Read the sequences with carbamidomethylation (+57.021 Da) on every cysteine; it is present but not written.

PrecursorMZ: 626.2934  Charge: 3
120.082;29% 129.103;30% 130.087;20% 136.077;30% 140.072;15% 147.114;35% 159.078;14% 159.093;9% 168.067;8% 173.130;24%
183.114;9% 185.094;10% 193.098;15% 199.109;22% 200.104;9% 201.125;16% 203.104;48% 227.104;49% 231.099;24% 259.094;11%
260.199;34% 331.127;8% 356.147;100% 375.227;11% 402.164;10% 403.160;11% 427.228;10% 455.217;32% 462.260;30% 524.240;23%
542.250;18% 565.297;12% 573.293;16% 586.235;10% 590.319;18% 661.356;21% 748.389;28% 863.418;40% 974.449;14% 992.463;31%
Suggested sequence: TEPEEVSIEDSAQSDLK (high, 99%)
Chemical formula: C77H125N19O35
Mass error: -0.1 ppm
Intensity explained: 81%
Bonds covered: 11 of 16
From protein: Gamma-interferon-inducible protein 16 (IFI16, Q16666)
Observed mass: 1875.858 Da
Order not shown by the fragments: T1-E2, P3-E5, V6-I8
Peak labels:
- y1, 147.114
- y2, 260.199
- y3, 375.227
- y4, 462.260
- y5, 590.319
- y6, 661.356
- y7, 748.389
- y8, 863.418
- y9, 992.463
- b2, 231.099
- b5, 586.235
- y1-H2O, 129.103
- y1-NH3, 130.087
- y5-NH3, 573.293
- y9-H2O, 974.449
- a2, 203.104
- int(SA), 159.078
- int(SI-CO), 173.130
- int(SI-H2O), 183.114
- int(EP-CO), 199.109
- int(AQ), 200.104
- int(SI), 201.125
- int(EP), 227.104
- int(EE), 259.094
- int(QSD), 331.127
- int(EPE), 356.147
- int(DSAQ), 402.164
- int(PEEV), 455.217
- int(PEEVS), 542.250

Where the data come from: Species sampled: Homo sapiens. Proximity-labelling proteomics to find proteins interacting with the Kv1.3 potassium channel in Jurkat T cells. TurboID was fused to the N or C terminus of Kv1.3, or to a C-terminal fusion lacking the PDZ-binding motif, and stably expressed. Biotinylated proteins (streptavidin pull-down) and whole-cell proteomes were compared with untransduced control cells (n=3 per group). Proteolysis was carried out with trypsin. Source instrument: Q Exactive. The software merged each recognised isotope cluster into one peak at charge 1.